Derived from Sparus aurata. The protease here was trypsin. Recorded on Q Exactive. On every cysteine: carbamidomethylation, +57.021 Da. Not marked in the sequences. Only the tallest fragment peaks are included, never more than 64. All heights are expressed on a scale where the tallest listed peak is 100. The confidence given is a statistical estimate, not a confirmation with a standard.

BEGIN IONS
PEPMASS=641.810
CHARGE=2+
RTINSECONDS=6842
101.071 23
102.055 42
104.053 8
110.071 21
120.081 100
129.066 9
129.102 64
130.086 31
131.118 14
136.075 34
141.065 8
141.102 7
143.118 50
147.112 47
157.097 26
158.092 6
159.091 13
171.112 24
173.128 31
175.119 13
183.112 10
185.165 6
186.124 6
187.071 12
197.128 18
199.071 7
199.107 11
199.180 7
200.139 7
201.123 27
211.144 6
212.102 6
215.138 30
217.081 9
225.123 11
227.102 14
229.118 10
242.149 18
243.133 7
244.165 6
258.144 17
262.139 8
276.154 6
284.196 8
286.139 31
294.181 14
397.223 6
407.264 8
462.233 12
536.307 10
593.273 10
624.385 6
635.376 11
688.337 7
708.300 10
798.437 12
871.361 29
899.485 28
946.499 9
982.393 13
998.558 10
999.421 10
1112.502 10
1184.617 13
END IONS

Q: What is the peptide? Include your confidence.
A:
1. GILQYDMWEK (very high)

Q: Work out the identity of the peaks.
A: imm. Q = 101.071 | imm. E = 102.055 | imm. M = 104.053 | y1-H2O = 129.102 | y1-NH3 = 130.086 | imm. Y = 136.075 | a2 = 143.118 | y1 = 147.112 | imm. W = 159.091 | b2 = 171.112 | y2-H2O = 258.144 | y2 = 276.154 | b3 = 284.196 | y3 = 462.233 | y4 = 593.273 | y5 = 708.300 | y6 = 871.361 | y7-NH3 = 982.393 | y7 = 999.421 | y8 = 1112.502

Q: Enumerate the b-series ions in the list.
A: b2 and b3.

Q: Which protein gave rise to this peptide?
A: Ribonucleoside-diphosphate reductase (RRM1, A0A671VWQ9), residues 560 to 569.